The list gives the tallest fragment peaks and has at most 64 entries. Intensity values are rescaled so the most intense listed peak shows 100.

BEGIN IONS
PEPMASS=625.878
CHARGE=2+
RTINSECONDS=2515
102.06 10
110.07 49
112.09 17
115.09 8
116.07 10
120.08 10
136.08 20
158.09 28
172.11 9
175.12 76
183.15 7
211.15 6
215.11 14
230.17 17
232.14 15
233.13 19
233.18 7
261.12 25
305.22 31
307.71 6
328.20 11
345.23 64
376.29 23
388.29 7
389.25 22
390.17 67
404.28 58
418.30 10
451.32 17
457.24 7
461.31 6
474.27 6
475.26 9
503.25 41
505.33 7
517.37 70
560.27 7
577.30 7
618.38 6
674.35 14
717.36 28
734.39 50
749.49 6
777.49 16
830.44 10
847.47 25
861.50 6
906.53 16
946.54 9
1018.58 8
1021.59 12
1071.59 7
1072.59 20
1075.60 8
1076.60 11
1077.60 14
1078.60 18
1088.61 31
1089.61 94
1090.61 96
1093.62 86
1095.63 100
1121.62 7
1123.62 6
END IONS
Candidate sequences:
* [TMTpro]-VLPYELGR [99%]
Modifications: a TMTpro tag on the N-terminus | Calculated monoisotopic mass: 1249.7355 Da | Matched intensity: 47% | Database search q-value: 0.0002 | From protein: CCR4-NOT transcription complex subunit 6-like (Cnot6l, Q8VEG6) | Protein's organism: Mus musculus | Residues the ladder does not order: P3-Y4
Fragment assignments: 175.12 (y1), 517.37 (b2), 390.17 (int PYE), 345.23 (y3), 404.28 (b1), 734.39 (y6), 503.25 (int LPYE), 305.22 (tag ion), 717.36 (y6-NH3), 158.09 (y1-NH3), 847.47 (y7), 376.29 (a1), 136.08 (Y immonium), 112.09 (R-NH3 immonium), 906.53 (b5), 777.49 (b4), 232.14 (y2), 215.11 (y2-NH3), 328.20 (y3-NH3), 102.06 (E immonium), 830.44 (y7-NH3), 560.27 (int PYELG), 457.24 (y4-NH3), 474.27 (y4), 749.49 (a4)

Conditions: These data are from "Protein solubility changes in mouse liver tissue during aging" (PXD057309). organism=Mus musculus. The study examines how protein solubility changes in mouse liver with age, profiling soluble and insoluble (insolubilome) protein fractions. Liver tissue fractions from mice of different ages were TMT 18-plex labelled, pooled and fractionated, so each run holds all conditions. Experimental condition: run type: fraction series; material: liver; fraction: 48. The digestion used trypsin. Instrument: Orbitrap Exploris 480 (fragmentation by HCD).